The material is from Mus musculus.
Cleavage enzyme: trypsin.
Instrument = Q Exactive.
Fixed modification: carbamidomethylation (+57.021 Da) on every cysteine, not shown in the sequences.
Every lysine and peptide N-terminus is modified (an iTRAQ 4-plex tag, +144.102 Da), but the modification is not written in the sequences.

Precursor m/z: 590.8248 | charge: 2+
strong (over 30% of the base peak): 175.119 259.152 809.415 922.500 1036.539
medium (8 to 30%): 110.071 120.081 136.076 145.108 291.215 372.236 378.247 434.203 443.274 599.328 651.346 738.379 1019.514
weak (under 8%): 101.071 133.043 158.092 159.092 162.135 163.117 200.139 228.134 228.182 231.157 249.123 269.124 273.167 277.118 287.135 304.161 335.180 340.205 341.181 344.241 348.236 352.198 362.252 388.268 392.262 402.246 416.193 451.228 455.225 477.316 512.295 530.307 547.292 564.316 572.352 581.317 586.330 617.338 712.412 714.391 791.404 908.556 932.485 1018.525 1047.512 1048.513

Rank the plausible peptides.
NIASSIFER (99%)

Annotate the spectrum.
{"175.12": "y1", "304.16": "y2", "451.23": "y3", "564.32": "y4", "651.35": "y5", "738.38": "y6", "809.42": "y7", "922.50": "y8", "259.15": "b1", "372.24": "b2", "443.27": "b3", "530.31": "b4", "617.34": "b5", "158.09": "y1-NH3", "287.14": "y2-NH3", "434.20": "y3-NH3", "547.29": "y4-NH3", "791.40": "y7-H2O", "512.30": "b4-H2O", "599.33": "b5-H2O", "712.41": "b6-H2O", "231.16": "a1", "344.24": "a2", "249.12": "internal FE-CO", "277.12": "internal FE", "120.08": "Imm-F", "145.11": "cleaved tag"}

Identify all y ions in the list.
y1, y2, y3, y4, y5, y6, y7 and y8.

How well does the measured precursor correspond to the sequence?
The deviation from the calculated m/z of 590.8258 is -1.6 ppm.